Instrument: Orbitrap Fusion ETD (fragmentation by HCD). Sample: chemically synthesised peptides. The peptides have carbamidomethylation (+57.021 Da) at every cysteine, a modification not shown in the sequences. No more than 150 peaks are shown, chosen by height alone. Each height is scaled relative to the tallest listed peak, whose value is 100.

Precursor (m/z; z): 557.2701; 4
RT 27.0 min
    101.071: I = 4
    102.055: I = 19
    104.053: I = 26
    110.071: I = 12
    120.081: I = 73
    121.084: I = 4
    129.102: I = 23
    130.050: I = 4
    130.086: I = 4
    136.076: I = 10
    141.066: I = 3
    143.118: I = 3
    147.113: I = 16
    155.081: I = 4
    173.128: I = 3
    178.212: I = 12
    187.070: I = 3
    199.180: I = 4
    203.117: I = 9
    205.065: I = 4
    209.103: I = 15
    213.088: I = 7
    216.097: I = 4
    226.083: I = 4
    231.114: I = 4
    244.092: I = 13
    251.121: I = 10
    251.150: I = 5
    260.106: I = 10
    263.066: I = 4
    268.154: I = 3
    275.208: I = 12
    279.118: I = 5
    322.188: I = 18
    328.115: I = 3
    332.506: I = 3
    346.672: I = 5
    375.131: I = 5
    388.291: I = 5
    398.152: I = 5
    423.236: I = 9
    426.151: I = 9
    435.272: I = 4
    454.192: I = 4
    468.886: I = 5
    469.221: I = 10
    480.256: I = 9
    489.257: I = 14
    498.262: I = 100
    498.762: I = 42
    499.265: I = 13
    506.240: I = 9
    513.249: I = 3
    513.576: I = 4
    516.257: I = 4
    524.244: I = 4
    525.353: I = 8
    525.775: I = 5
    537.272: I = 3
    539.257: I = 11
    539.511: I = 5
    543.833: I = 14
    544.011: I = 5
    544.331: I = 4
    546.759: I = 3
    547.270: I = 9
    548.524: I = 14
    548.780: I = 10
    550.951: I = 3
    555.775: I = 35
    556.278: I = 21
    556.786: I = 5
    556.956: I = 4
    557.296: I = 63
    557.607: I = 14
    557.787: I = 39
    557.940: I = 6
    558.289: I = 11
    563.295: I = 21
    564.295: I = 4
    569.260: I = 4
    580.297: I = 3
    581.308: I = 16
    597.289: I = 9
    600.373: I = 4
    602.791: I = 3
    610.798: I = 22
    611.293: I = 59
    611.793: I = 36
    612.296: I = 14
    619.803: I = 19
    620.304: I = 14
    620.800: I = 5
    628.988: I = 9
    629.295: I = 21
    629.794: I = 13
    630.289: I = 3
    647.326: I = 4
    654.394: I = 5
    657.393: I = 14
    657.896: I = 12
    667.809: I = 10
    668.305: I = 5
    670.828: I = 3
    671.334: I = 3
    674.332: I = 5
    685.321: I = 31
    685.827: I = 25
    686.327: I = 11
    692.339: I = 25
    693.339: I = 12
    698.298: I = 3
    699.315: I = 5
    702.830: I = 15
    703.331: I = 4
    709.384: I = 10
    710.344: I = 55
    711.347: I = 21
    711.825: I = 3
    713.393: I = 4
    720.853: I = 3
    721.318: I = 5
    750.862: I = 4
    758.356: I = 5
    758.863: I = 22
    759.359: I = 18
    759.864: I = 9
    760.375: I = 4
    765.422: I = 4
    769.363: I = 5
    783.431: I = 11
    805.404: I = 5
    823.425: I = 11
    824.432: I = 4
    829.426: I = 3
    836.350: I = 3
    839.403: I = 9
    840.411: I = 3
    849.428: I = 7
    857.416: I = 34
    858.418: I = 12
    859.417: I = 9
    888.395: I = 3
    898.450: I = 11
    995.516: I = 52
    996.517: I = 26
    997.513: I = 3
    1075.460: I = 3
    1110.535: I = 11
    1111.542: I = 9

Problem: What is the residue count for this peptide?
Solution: A total of 19 residues.

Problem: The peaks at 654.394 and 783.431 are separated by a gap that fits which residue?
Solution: The peaks are 129.037 apart, matching glutamate (E) with residue mass 129.043.

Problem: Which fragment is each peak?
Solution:
| m/z | ion |
|---|---|
| 147.11 | y1 +K |
| 275.21 | y2 +K |
| 388.29 | y3 +L |
| 525.35 | y4 +H |
| 654.39 | y5 +E |
| 783.43 | y6 +E |
| 898.45 | y7 +D |
| 995.52 | y8 +P |
| 498.26 | y8++ |
| 332.51 | y8+++ |
| 1110.54 | y9 +D |
| 619.80 | y10++ +Q |
| 685.32 | y11++ +M |
| 758.86 | y12++ +F |
| 506.24 | y12+++ |
| 539.51 | y18++++ |
| 209.10 | b2 +AH |
| 322.19 | b3 +L |
| 423.24 | b4 +T |
| 480.26 | b5 +G |
| 581.31 | b6 +T |
| 710.34 | b7 +E |
| 857.42 | b8 +F |
| 129.10 | y1-H2O |
| 130.09 | y1-NH3 |
| 765.42 | y6-H2O |
| 489.26 | y8-H2O++ |
| 547.27 | y9-NH3++ |
| 610.80 | y10-H2O++ |
| 611.29 | y10-NH3++ |
| 203.12 | b4-H2O++ |
| 563.30 | b6-H2O |
| 692.34 | b7-H2O |
| 346.67 | b7-H2O++ |
| 839.40 | b8-H2O |
| 829.43 | a8 |
| 213.09 | DP internal |
| 216.10 | QD-CO internal |
| 244.09 | QD internal |
| 251.12 | FM-CO internal |
| 251.15 | HL internal |
| 260.11 | MQ internal |
| 279.12 | FM internal |
| 328.12 | DPD internal |
| 375.13 | MQD internal |
| 721.32 | PDEEHL internal |
| 101.07 | imm. Q |
| 102.06 | imm. E |
| 104.05 | imm. M |
| 110.07 | imm. H |
| 120.08 | imm. F |
| 121.08 | imm. F isotope |
| 498.76 | y8++ isotope |
| 499.27 | y8++ 2nd isotope |
| 564.30 | b6-H2O isotope |
| 611.79 | y10-NH3++ isotope |
| 612.30 | y10-NH3++ 2nd isotope |
| 620.30 | y10++ isotope |
| 620.80 | y10++ 2nd isotope |
| 685.83 | y11++ isotope |
| 686.33 | y11++ 2nd isotope |
| 693.34 | b7-H2O isotope |
| 711.35 | b7 isotope |
| 759.36 | y12++ isotope |
| 759.86 | y12++ 2nd isotope |
| 760.38 | y12++ 3rd isotope |
| 840.41 | b8-H2O isotope |
| 858.42 | b8 isotope |
| 859.42 | b8 2nd isotope |
| 996.52 | y8 isotope |
| 997.51 | y8 2nd isotope |
| 1111.54 | y9 isotope |

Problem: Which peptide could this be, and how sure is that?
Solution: AHLTGTEFMQDPDEEHLKK, 99%